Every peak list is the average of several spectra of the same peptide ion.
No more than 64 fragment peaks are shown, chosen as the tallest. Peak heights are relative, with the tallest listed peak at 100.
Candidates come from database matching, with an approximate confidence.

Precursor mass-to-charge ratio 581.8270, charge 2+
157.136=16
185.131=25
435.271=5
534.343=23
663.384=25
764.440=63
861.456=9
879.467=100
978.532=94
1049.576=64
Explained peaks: a2 (157.136), b2 (185.131), y3 (435.271), y4 (534.343), y5 (663.384), y6 (764.440), y7-H2O (861.456), y7 (879.467), y8 (978.532), y9 (1049.576)
Leading candidate: IAVDTEVFLR (very high, 99%)
Theoretical neutral mass: 1161.6394 Da
Order taken from the database: F8-R10

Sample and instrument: The sample comes from Zea mays. Precursors were fragmented using CID.